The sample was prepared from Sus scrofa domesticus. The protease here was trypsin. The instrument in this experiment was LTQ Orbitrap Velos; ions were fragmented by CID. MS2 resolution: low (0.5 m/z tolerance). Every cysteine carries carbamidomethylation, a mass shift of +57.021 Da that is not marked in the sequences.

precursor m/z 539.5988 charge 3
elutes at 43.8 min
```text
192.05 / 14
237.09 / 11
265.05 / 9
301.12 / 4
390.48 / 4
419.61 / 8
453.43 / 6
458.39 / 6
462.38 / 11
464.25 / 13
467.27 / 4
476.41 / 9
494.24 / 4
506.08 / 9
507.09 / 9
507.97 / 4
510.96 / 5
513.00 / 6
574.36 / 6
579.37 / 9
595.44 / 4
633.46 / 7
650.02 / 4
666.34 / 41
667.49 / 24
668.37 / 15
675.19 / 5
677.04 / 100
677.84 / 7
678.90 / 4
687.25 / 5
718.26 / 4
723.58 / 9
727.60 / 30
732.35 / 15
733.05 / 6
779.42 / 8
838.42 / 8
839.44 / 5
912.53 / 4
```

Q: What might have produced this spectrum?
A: YTSKNEDLSDFGLK (99%)

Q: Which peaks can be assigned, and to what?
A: 237.09 = a2, 265.05 = b2, 390.48 = y7 2+, 419.61 = b7 2+, 464.25 = y4, 467.27 = b8-H2O 2+, 476.41 = b8 2+, 579.37 = y5, 633.46 = y11 2+, 666.34 = y6, 677.04 = y12 2+, 727.60 = y13 2+, 779.42 = y7, 838.42 = b7, 839.44 = b7 isotope

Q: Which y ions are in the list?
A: y4, y5, y6, y7, y11, y12 and y13.

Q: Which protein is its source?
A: Polycystin-2-like protein 2 (PKD2L2, I3LK18), residues 158 to 171 (other genes whose proteins hold it: 5).

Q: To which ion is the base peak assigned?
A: The ion y12 2+ gives the peak at m/z 677.04; it corresponds to the last 12 residues (SKNEDLSDFGLK), charge 2+.

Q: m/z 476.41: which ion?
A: m/z 476.41 is assigned as b8 2+, that is, the first 8 residues (YTSKNEDL), charge 2+.